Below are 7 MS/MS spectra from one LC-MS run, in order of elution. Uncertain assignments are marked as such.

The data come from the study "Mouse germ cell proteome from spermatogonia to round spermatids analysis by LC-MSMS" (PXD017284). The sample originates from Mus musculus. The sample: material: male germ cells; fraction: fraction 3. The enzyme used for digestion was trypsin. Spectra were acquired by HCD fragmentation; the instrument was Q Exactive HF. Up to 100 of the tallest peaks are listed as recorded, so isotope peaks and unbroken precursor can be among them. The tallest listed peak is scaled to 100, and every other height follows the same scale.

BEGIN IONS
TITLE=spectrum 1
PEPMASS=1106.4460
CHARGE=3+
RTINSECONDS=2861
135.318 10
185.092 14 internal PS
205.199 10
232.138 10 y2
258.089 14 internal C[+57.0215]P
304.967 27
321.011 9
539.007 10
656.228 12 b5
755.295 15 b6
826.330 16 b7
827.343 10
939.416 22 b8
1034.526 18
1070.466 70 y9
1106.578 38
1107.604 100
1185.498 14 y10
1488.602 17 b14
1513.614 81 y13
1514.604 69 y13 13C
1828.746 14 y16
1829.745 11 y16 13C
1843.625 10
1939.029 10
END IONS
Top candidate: HC[+57.0215]PTC[+57.0215]VALGSC[+57.0215]SSAPSMPC[+57.0215]AN[+0.9840]GTTQC[+57.0215]YQGR at M+1 (confidence 90%)

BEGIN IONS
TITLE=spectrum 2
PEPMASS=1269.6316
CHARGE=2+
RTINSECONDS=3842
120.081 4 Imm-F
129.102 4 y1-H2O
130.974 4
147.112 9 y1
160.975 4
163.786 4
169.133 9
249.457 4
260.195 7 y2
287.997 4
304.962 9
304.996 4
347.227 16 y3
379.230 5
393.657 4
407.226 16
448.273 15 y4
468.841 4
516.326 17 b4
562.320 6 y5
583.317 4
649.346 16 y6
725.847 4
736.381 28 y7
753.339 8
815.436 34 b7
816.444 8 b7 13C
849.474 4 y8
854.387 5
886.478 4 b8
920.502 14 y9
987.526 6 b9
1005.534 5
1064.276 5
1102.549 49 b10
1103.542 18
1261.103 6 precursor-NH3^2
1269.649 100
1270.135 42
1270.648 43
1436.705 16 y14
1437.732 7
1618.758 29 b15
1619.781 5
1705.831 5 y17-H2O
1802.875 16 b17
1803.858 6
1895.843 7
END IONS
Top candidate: VLFRPSDATN[+0.9840]SSNLDALSSNTSLK (confidence 99%)

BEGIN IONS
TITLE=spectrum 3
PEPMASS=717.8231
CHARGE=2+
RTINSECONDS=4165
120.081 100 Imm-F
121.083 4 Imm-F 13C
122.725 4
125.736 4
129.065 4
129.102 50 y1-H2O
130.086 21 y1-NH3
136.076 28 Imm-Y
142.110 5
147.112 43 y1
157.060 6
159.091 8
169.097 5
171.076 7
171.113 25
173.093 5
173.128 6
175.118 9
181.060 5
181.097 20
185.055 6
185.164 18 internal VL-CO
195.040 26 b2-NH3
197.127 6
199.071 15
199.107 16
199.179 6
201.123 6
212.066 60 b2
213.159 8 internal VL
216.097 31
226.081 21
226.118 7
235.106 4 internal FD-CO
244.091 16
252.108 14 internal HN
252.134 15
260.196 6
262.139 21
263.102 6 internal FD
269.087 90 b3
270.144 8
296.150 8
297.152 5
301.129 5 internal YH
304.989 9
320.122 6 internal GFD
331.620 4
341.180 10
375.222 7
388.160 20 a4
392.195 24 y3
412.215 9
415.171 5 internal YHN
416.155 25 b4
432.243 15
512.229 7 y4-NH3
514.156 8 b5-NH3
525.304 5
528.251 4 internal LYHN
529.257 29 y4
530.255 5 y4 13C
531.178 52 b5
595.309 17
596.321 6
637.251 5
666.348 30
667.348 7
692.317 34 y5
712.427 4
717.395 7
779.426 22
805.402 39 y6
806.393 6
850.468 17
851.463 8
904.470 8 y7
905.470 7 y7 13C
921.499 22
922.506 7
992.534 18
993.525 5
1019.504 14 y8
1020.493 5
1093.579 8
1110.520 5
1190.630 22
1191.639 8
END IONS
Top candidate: N[-17.0265]NGFDVLYHNMK (confidence 35%); else NN[-17.0265]GFDVLYHNMK (confidence 35%)

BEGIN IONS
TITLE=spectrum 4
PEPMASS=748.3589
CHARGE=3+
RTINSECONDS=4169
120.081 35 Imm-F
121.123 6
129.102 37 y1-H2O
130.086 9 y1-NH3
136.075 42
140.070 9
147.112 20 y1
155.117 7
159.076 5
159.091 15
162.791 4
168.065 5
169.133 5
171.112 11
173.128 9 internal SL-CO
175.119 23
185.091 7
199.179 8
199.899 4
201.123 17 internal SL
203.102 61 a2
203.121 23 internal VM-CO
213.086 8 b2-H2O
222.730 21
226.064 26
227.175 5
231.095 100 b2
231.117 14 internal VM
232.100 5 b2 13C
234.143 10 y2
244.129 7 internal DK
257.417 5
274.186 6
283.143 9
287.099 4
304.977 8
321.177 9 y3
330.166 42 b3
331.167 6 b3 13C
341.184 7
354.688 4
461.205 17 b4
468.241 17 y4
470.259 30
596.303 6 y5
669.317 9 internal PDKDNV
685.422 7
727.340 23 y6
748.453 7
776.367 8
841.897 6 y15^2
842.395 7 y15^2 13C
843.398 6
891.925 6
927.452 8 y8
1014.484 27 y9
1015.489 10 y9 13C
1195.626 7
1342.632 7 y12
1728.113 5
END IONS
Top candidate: TEVMVPDKDNVSSLMQFSSK at M+1 (confidence 99%)

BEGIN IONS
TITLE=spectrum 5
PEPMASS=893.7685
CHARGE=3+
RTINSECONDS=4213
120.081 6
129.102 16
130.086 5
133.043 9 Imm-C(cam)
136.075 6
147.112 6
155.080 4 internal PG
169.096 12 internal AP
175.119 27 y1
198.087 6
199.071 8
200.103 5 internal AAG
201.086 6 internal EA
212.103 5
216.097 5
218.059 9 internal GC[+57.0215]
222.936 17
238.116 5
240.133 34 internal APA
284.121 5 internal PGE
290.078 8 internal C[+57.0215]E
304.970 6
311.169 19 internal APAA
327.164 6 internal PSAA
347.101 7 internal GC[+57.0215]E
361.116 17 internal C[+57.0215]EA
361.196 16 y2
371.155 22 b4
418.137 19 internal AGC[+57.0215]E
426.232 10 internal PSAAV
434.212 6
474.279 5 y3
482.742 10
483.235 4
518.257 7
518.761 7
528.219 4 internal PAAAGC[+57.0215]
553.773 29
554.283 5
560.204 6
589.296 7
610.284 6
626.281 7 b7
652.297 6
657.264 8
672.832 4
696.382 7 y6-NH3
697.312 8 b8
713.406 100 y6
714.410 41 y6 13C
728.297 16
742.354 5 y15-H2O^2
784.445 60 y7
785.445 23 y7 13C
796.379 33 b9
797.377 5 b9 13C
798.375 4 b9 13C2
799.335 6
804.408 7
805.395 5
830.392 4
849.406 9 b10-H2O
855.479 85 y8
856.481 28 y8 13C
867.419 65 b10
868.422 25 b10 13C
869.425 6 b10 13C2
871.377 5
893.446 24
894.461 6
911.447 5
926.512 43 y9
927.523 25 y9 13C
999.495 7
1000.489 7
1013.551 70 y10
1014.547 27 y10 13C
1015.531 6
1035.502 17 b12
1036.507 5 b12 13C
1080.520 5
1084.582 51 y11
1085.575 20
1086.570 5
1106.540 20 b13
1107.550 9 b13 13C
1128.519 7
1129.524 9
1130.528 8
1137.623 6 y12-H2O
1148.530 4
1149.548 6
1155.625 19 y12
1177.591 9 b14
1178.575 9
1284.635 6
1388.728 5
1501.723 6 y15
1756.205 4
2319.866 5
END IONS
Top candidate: SPGEPSAAVAPAAAGC[+57.0215]EAASAAAPAALWR at M+1 (confidence 98%)

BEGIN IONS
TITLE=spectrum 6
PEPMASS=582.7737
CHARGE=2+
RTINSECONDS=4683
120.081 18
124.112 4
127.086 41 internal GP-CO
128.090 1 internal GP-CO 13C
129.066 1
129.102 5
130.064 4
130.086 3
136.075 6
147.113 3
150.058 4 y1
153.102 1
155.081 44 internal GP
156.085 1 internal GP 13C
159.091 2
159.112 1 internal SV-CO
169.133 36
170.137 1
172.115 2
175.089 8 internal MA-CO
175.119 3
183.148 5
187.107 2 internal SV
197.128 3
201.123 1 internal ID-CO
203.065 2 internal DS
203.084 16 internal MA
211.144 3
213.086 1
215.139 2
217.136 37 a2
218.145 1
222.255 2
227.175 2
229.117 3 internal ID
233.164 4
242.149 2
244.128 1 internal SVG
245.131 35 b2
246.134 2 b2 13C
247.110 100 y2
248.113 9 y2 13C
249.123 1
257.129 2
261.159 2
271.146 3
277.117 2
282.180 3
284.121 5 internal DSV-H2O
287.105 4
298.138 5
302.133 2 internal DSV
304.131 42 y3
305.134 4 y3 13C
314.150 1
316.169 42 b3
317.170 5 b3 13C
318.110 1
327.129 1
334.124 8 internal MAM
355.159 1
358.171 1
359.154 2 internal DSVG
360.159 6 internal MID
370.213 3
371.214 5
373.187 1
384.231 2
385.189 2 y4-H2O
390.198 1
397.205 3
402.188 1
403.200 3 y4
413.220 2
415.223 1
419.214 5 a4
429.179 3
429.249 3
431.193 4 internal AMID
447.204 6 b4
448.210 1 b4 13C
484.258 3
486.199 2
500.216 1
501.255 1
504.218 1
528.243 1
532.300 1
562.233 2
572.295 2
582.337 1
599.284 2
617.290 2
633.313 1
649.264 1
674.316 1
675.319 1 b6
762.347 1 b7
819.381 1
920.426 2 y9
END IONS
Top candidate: LMAMIDSVGPM (confidence 99%)

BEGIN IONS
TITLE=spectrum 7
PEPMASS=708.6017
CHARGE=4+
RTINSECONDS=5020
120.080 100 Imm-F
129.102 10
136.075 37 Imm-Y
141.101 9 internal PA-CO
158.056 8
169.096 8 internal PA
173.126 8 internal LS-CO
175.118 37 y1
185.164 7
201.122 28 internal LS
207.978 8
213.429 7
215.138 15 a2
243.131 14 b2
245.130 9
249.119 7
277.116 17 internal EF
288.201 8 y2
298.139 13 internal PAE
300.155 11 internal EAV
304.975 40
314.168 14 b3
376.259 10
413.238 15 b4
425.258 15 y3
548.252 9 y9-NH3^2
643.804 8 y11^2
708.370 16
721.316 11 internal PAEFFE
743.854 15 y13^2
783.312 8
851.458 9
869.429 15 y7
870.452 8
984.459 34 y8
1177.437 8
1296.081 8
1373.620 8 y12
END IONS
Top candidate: IEAVLPAEFFEVLSSSQN[+0.9840]GSYHHIR (confidence 90%)